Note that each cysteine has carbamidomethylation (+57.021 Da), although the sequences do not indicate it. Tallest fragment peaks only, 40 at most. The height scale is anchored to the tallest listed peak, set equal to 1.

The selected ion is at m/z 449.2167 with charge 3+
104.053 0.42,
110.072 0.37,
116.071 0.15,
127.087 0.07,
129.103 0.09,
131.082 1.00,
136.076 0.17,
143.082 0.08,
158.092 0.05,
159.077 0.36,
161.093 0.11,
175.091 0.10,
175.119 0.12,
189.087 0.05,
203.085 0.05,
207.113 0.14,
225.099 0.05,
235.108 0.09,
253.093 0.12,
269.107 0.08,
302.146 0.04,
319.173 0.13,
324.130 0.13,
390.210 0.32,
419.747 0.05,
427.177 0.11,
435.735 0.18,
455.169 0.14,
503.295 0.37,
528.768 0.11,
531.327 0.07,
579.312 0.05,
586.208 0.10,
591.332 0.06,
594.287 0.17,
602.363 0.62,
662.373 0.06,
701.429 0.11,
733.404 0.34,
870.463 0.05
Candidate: SAMADHMVIASGR
Match probability: 0.99
Theoretical neutral mass: 1344.6278 Da
Intensity explained: 78%
Bond coverage: 9 of 12
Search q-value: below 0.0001
From protein: Iojap-like protein (Pden_2518, A1B511)
Protein positions: 9-21
Assignments:
- 175.12: y1 +R
- 319.17: y3 +SG
- 390.21: y4 +A
- 503.30: y5 +I
- 602.36: y6 +V
- 733.40: y7 +M
- 870.46: y8 +H
- 435.74: y8^2+
- 528.77: y10^2+ +AD
- 594.29: y11^2+ +M
- 159.08: b2 +SA
- 158.09: y1-NH3
- 302.15: y3-NH3
- 131.08: a2
- 175.09: internal AM-CO
- 203.09: internal AM
- 225.10: internal DH-CO
- 253.09: internal DH
- 269.11: internal HM
- 324.13: internal ADH
- 455.17: internal MADH
- 104.05: immonium M
- 110.07: immonium H

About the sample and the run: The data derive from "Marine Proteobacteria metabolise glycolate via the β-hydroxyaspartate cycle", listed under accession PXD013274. Derived from Paracoccus denitrificans PD1222. Conditions of this sample: strain: PD1222; material: cells; time: mid-exponential phase; extract: SDS lysate, tryptic peptides (SP3). The proteins had been digested by trypsin. Mass spectrometer: Q Exactive.